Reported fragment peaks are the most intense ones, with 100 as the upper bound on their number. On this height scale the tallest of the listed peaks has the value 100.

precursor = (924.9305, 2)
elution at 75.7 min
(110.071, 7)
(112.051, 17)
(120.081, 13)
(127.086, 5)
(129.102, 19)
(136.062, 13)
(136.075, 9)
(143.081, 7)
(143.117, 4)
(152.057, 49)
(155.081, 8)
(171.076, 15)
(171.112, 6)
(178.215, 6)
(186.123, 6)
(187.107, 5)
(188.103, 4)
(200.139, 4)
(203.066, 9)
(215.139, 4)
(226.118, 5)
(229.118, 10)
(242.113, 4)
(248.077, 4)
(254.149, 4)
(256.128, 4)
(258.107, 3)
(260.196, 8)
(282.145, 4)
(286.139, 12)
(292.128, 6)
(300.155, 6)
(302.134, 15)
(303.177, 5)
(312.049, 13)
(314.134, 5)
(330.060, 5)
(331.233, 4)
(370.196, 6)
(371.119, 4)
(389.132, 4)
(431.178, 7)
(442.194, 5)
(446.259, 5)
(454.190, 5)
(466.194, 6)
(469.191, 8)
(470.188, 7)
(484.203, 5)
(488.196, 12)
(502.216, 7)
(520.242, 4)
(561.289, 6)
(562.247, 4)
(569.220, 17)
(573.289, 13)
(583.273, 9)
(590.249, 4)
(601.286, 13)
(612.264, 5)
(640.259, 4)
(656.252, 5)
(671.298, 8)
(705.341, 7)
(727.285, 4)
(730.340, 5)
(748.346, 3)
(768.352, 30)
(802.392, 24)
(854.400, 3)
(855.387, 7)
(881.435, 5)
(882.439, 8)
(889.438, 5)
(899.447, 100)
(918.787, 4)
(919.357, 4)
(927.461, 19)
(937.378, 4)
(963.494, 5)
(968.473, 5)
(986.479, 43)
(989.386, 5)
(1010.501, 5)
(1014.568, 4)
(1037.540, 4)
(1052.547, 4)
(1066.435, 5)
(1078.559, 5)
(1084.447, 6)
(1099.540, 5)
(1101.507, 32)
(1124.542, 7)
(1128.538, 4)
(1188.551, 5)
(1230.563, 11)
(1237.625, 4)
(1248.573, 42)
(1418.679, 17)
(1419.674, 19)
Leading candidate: SDVEGLFDSPPGSDDAKL
Match confidence: firm
Mods: none | Theoretical neutral mass: 1847.8425 Da | Share of listed intensity explained: 54% | Bonds covered: 14 of 17 | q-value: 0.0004 | Protein match: Delta-1-pyrroline-5-carboxylate synthase (ALDH18A1, P54886) | Protein positions: 266-283 | Measured neutral mass: 1847.846 Da | Order taken from the database: S1-D2, G12-S13, K17-L18
Labelled peaks:
  260.196 y2
  331.233 y3
  446.259 y4
  561.289 y5
  705.341 y7
  802.392 y8
  899.447 y9
  986.479 y10
  1101.507 y11
  1248.573 y12
  1418.679 y14
  203.066 b2
  302.134 b3
  431.178 b4
  488.196 b5
  601.286 b6
  748.346 b7
  881.435 y9-H2O
  968.473 y10-H2O
  1230.563 y12-H2O
  470.188 b5-H2O
  583.273 b6-H2O
  730.340 b7-H2O
  573.289 a6
  127.086 int PG-CO
  143.117 int GL-CO
  155.081 int PG
  171.112 int GL
  200.139 int AK
  229.118 int VE
  242.113 int PGS
  282.145 int SPP
  286.139 int VEG
  300.155 int EGL
  389.132 int SDDA
  454.190 int PPGSD
  569.220 int PPGSDD
  120.081 imm F
  1419.674 y14 isotope

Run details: The material is from Homo sapiens. Recorded for this sample: extract: HLA-I bound peptides (immunoprecipitation). The analysis was done without digesting the sample with a protease. Acquired on Orbitrap Fusion Lumos with HCD.